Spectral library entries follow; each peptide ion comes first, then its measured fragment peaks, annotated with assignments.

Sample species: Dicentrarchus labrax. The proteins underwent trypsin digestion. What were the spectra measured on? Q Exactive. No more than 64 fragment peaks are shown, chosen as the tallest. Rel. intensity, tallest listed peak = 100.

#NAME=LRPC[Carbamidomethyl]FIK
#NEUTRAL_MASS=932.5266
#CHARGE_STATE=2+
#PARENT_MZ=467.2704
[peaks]
69.07 <4>
70.07 <11> imm(P)
72.08 <6>
74.06 <3>
84.04 <4>
84.08 <37> imm(K-NH3)
86.10 <100> imm(L/I)
92.72 <2>
101.07 <2>
102.06 <3>
104.05 <8>
110.07 <6>
113.07 <2>
115.09 <3>
120.08 <39> imm(F)
122.57 <2>
129.10 <49> y1-H2O+
130.09 <34> y1-NH3+
131.12 <2>
144.56 <2>
144.57 <2>
147.11 <41> y1+
157.13 <5>
158.09 <2>
175.12 <6>
181.72 <2>
185.16 <2>
197.88 <2>
200.14 <6>
218.64 <2>
219.12 <2>
242.19 <3> y2-H2O+
250.14 <11>
253.17 <19> b2-NH3+
258.09 <5> int(PC[Carbamidomethyl])
260.20 <8> y2+
264.14 <4> b4++
270.19 <9> b2+
274.12 <3>
278.17 <6>
283.34 <2>
292.17 <3>
323.68 <18>
337.68 <3> b5++
380.22 <2>
405.16 <4> int(PC[Carbamidomethyl]F)
407.27 <2> y3+
434.20 <2>
436.27 <3>
474.24 <2>
490.25 <2>
499.28 <2> a4+
527.28 <20> b4+
646.35 <15> a5+
648.34 <2>
657.32 <2> b5-NH3+
664.35 <5> y5+
674.34 <24> b5+
696.35 <2>
716.33 <5>
759.43 <11> a6+
787.07 <3>
787.43 <6> b6+
907.98 <2>
ID confidence: 85%

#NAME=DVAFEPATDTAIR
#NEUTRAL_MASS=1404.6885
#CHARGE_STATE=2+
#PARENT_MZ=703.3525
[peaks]
101.07 <10>
110.07 <14>
120.08 <48> imm(F)
129.10 <39>
130.09 <11>
133.04 <9>
136.08 <20>
141.10 <5>
143.12 <14> int(VA-CO)
147.11 <20>
157.10 <6>
159.09 <5>
171.11 <16> int(VA)
175.09 <7>
175.12 <24> y1+
179.05 <8>
181.10 <6>
185.09 <6>
187.11 <39> a2+
191.12 <14> int(AF-CO)
200.14 <6>
201.12 <14>
213.09 <11>
215.10 <47> b2+
215.14 <8>
219.11 <18> int(AF)
228.13 <7>
250.16 <5>
262.15 <6>
277.12 <7> int(FE)
286.14 <43> b3+
307.14 <11>
324.19 <6>
341.22 <5>
359.17 <6>
364.16 <17>
369.22 <6>
370.23 <7>
395.23 <8>
412.25 <12>
422.73 <10> y8++
460.29 <16> y4+
544.26 <9>
572.26 <15>
650.33 <7>
676.36 <6> y6+
747.40 <6> y7+
783.35 <12>
805.44 <14>
835.41 <6>
844.37 <6>
844.45 <100> y8+
882.42 <5>
902.43 <6>
930.41 <7>
973.50 <18> y9+
980.52 <8>
1015.51 <9>
1043.51 <10>
1048.55 <8>
1100.52 <12>
1120.57 <16> y10+
1127.58 <5>
1135.58 <9>
ID confidence: 99%

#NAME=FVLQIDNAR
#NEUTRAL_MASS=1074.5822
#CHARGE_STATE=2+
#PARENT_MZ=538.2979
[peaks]
84.04 <5> imm(Q-NH3)
84.08 <6>
86.10 <100> imm(L/I)
87.06 <2> imm(N)
91.05 <3>
101.07 <4> imm(Q)
102.06 <2>
104.05 <2>
110.07 <3>
119.05 <3>
120.08 <94> imm(F)
129.10 <6>
130.09 <3>
131.12 <8>
133.06 <5>
136.08 <46>
147.11 <5>
157.13 <11>
158.09 <2> y1-NH3+
175.12 <10> y1+
183.11 <3>
185.13 <7>
185.16 <3>
197.13 <3>
199.18 <13>
201.12 <2>
211.11 <2>
214.15 <2> int(LQ-CO)
215.14 <4>
219.15 <75> a2+
225.12 <6>
227.18 <3>
228.13 <3>
233.16 <5>
242.15 <18> int(LQ)
243.13 <3>
246.16 <3> y2+
247.14 <36> b2+
259.09 <2>
261.16 <3>
283.14 <12>
307.14 <4>
316.15 <2>
319.16 <3>
343.17 <3> y3-NH3+
349.68 <6> y6-H2O++
360.20 <21> y3+
360.23 <2> b3+
372.18 <3>
420.24 <2>
444.20 <3>
458.20 <2> y4-NH3+
466.23 <3>
475.23 <17> y4+
588.31 <38> y5+
651.81 <2>
687.32 <3>
698.36 <2> y6-H2O+
699.34 <8> y6-NH3+
716.37 <25> y6+
780.35 <2>
829.45 <32> y7+
848.47 <4>
928.52 <2> y8+
ID confidence: 99%

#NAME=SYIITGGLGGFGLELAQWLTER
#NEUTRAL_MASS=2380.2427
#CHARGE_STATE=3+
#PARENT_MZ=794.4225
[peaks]
171.11 <9> int(GL)
175.12 <36> y1+
178.09 <5>
199.18 <8>
200.10 <6> int(AQ)
215.14 <14> int(IT)
216.10 <11> int(TGG)
223.11 <93> a2+
243.13 <7> int(LE)
251.10 <100> b2+
262.12 <5> int(GGF)
300.15 <5> int(GLE)
304.16 <17> y2+
319.16 <8>
329.18 <6> int(ITGG)
346.18 <5> b3-H2O+
364.19 <67> b3+
387.20 <8> y3-H2O+
388.18 <4> y3-NH3+
404.23 <9>
405.21 <64> y3+
407.71 <5> y6-H2O++
425.21 <6>
432.22 <6>
442.27 <5>
447.22 <6> int(FGLE)
461.25 <5>
465.24 <6>
477.27 <10> b4+
518.29 <46> y4+
528.26 <5>
560.31 <4> b5-H2O+
561.27 <9>
572.28 <7>
578.32 <7> b5+
629.30 <6>
641.34 <5>
674.35 <10> b7-H2O+
692.36 <7> b7+
704.37 <75> y5+
742.39 <8>
760.40 <7> y13++
770.38 <5>
787.43 <5> b8-H2O+
814.42 <8> y6-H2O+
815.41 <14> y6-NH3+
832.43 <66> y6+
871.43 <7>
873.49 <5>
889.44 <5>
901.48 <5> b10-H2O+
903.47 <99> y7+
1002.52 <8>
1016.55 <59> y8+
1105.57 <5> b12-H2O+
1123.58 <5> b12+
1127.59 <6> y9-H2O+
1145.59 <56> y9+
1258.68 <11> y10+
1315.70 <35> y11+
1365.70 <5> b14+
1462.77 <7> y12+
1519.79 <9> y13+
1576.81 <16> y14+
ID confidence: 99%